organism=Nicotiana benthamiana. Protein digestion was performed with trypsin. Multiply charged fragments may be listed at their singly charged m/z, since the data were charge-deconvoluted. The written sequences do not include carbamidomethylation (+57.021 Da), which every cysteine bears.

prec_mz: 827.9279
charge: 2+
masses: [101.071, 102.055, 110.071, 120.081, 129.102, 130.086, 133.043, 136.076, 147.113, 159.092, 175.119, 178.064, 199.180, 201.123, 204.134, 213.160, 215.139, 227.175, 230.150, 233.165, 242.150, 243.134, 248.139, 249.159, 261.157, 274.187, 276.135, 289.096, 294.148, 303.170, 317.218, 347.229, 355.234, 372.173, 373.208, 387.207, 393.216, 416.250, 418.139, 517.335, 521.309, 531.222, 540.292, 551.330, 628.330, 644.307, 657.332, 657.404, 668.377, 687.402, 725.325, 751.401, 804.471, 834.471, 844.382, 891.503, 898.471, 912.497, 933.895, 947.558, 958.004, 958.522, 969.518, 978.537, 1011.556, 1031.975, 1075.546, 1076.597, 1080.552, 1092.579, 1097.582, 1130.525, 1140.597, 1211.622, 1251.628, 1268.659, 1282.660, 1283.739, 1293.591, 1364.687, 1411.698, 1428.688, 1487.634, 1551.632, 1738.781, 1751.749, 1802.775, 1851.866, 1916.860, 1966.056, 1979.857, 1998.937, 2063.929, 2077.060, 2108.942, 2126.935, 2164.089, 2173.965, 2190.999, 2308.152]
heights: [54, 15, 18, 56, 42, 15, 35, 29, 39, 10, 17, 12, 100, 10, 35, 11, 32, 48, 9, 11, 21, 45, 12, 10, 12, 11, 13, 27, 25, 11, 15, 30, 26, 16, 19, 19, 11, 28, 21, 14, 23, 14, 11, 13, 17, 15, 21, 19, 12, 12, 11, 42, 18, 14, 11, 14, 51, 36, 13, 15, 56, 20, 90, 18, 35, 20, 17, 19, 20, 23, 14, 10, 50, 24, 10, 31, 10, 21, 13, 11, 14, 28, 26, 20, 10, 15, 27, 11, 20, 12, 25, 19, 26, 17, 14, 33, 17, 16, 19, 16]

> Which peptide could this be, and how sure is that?
LLCQELFSM(ox)GISLK [high, 99%]

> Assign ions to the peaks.
- Q immonium, 101.07
- E immonium, 102.06
- F immonium, 120.08
- y1-H2O, 129.10
- y1-NH3, 130.09
- C(cam) immonium, 133.04
- y1, 147.11
- a2, 199.18
- b2, 227.18
- y3, 347.23
- b3, 387.21
- internal CQE, 418.14
- y5, 517.34
- internal LCQE, 531.22
- b5, 644.31
- y7-CH4SO, 687.40
- y7, 751.40
- y8-CH4SO, 834.47
- y8, 898.47
- y9-CH4SO, 947.56
- y9, 1011.56
- y10-CH4SO, 1076.60
- y10, 1140.60
- y11-NH3, 1251.63
- y11, 1268.66
- y12-CH4SO, 1364.69
- y12, 1428.69

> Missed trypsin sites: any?
No, none.

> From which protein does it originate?
DNA-directed RNA polymerase subunit beta (LOC104235443, A0A1U7XCY1, Nicotiana sylvestris), residues 1207 to 1220 (not unique: other genes encoding it, 3).